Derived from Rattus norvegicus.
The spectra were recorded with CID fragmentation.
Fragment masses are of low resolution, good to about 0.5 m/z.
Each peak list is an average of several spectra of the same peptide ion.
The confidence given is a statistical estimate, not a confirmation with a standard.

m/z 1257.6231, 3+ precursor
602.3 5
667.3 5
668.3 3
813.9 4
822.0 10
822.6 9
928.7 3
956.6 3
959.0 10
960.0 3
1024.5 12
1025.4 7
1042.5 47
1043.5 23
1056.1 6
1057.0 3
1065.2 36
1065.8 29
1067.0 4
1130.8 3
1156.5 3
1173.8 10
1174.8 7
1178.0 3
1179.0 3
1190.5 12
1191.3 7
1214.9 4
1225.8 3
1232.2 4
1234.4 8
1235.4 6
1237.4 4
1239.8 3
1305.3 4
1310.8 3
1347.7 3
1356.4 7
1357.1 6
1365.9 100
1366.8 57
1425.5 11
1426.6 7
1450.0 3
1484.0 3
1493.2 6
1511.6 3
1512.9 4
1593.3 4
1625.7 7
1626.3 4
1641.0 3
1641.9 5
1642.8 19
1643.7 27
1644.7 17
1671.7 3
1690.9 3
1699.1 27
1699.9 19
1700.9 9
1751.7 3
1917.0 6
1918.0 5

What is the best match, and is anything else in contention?
  GTTIITSLSSVLHDSKEFPDPEIFDPGHFLDGNGK, 99%

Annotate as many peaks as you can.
{"822.0": "y15 2+", "959.0": "b18 2+", "1024.5": "y10-NH3", "1025.4": "y10-NH3 13C", "1042.5": "b11-H2O", "1043.5": "b11-H2O 13C", "1065.2": "b20 2+", "1156.5": "y11", "1173.8": "y21 2+ or b12", "1178.0": "b22 2+", "1234.4": "b23 2+", "1310.8": "b13", "1356.4": "y24 2+", "1365.9": "b25 2+", "1425.5": "b14", "1426.6": "b14 13C", "1512.9": "b15", "1625.7": "y15-NH3", "1641.0": "b16", "1642.8": "y15", "1643.7": "y30 2+", "1699.1": "b31 2+", "1917.0": "b18", "1918.0": "b18 13C"}